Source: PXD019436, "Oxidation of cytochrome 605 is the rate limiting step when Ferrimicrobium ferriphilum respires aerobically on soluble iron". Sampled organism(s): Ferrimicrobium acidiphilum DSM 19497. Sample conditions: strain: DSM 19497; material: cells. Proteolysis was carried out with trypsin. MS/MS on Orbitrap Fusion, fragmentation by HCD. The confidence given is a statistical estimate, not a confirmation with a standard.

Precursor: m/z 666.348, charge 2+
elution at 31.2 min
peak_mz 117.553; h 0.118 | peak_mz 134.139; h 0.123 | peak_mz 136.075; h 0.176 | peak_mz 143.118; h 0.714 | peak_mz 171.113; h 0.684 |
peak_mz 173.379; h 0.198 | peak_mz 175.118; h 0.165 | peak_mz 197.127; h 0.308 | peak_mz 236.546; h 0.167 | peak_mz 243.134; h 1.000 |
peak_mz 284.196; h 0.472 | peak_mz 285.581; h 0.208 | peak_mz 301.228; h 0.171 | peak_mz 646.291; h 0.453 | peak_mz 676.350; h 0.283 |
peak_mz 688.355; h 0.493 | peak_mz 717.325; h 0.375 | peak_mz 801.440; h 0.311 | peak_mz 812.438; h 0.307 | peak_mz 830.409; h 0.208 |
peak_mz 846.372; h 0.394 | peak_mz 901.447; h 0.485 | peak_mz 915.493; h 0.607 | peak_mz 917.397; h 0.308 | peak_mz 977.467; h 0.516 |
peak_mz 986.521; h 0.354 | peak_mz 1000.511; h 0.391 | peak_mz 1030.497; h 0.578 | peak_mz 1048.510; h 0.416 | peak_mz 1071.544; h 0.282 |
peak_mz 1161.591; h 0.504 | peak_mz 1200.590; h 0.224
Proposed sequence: AVLAAKEEMGAEL [99%]
Modifications: none
Calculated monoisotopic mass: 1330.6803 Da
Cleavages seen: 7 of 12
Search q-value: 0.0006
Protein: Carbon monoxide dehydrogenase small chain (coxS, A0A0D8FWN7)
Protein positions: 145-157
Taxon: Ferrimicrobium acidiphilum
Assignments: 243.134 (y2-H2O), 143.118 (a2), 171.113 (b2), 1030.497 (y10-H2O), 977.467 (y9), 1161.591 (y11), 284.196 (b3), 1048.510 (y10), 1000.511 (b10), 812.438 (b8), 1071.544 (b11), 1200.590 (b12)